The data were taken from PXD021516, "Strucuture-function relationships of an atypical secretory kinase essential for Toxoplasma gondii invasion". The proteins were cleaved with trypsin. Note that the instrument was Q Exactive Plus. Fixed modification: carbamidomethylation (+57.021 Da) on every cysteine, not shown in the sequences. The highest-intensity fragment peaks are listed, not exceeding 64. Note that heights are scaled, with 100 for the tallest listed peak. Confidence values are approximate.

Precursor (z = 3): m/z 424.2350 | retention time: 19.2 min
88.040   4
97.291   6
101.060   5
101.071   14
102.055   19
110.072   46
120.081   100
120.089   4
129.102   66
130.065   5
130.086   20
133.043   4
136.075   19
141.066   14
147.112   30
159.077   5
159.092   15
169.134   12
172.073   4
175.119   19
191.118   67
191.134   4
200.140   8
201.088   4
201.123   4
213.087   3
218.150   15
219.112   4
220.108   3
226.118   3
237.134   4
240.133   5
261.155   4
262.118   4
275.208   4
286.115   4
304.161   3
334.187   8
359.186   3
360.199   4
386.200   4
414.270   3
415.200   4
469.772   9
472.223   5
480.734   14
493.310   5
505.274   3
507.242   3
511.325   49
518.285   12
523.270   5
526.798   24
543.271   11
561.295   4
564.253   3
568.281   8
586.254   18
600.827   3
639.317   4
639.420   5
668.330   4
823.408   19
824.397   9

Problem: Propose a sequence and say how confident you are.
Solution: AFNGNQKPPVAK
Certainty: very high, 99%
Could also be: none found

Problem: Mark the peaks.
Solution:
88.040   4 [?]
97.291   6 [?]
101.060   5 [?]
101.071   14 [immonium Q]
102.055   19 [?]
110.072   46 [?]
120.081   100 [immonium F]
120.089   4 [?]
129.102   66 [y1-H2O]
130.065   5 [?]
130.086   20 [y1-NH3]
133.043   4 [?]
136.075   19 [?]
141.066   14 [?]
147.112   30 [y1]
159.077   5 [?]
159.092   15 [?]
169.134   12 [?]
172.073   4 [NG internal]
175.119   19 [?]
191.118   67 [a2]
191.134   4 [?]
200.140   8 [y2-H2O]
201.088   4 [?]
201.123   4 [y2-NH3]
213.087   3 [?]
218.150   15 [y2]
219.112   4 [b2]
220.108   3 [?]
226.118   3 [?]
237.134   4 [?]
240.133   5 [?]
261.155   4 [?]
262.118   4 [FN internal]
275.208   4 [?]
286.115   4 [NGN internal]
304.161   3 [?]
334.187   8 [?]
359.186   3 [?]
360.199   4 [?]
386.200   4 [?]
414.270   3 [y4]
415.200   4 [?]
469.772   9 [y9²⁺]
472.223   5 [?]
480.734   14 [?]
493.310   5 [?]
505.274   3 [?]
507.242   3 [?]
511.325   49 [y5]
518.285   12 [y10-NH3²⁺]
523.270   5 [?]
526.798   24 [y10²⁺]
543.271   11 [?]
561.295   4 [?]
564.253   3 [?]
568.281   8 [?]
586.254   18 [?]
600.827   3 [?]
639.317   4 [?]
639.420   5 [y6]
668.330   4 [?]
823.408   19 [?]
824.397   9 [?]

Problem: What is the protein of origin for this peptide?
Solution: Cytochrome b5 family heme/steroid binding domain-containing protein (TGGT1_276990, S7WFH5), residues 81 to 92.

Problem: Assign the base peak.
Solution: At m/z 120.081 the ion is immonium F, which denotes the immonium ion of phenylalanine.

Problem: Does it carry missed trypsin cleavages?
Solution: The peptide contains none.

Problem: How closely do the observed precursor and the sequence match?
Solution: Taking 424.2349 as the calculated m/z, the error equals +0.2 ppm.